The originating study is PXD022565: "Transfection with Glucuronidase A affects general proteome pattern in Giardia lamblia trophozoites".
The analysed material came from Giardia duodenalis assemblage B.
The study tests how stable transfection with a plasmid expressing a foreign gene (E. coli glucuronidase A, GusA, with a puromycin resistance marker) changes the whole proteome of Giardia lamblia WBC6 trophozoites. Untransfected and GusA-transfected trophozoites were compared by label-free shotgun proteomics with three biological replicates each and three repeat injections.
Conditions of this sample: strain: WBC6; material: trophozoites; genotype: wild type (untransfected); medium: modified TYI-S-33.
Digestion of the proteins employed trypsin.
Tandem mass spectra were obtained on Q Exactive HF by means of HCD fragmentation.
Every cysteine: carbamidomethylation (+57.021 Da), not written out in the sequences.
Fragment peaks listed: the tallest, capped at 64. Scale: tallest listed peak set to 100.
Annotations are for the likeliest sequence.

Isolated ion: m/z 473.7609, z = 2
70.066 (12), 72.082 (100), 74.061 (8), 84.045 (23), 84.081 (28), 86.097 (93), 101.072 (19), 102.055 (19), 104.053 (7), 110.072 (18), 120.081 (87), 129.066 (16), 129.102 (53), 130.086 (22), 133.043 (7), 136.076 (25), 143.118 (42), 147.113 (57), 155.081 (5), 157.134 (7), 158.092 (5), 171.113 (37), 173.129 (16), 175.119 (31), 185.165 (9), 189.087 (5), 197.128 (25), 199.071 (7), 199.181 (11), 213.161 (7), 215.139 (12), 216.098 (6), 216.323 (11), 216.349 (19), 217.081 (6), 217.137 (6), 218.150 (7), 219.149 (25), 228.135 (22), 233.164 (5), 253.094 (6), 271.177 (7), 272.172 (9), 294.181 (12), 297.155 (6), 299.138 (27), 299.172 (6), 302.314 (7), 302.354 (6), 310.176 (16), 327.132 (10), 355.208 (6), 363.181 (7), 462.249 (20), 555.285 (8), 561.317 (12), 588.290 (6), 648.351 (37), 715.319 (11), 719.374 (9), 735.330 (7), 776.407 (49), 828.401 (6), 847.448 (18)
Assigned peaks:
- 72.082: V immonium
- 104.053: M immonium
- 143.118: a2
- 158.092: y1-17
- 171.113: b2
- 175.119: y1
- 216.098: int. GAS
- 228.135: b3
- 271.177: a4
- 299.172: b4
- 363.181: y3
- 462.249: y4
- 561.317: y5
- 648.351: y6
- 776.407: y8
- 847.448: y9
Possible peptides:
#1 VAGASVVMGR 0.99
PTMs: none; Formula: C39H71N13O12S; Precursor mass error: +0.7 ppm; Explained intensity: 33%; Backbone bonds with an ion: 8 of 9; Species: Giardia duodenalis; Neutral mass: 945.507 Da; Stretches of unproven order: M8-G9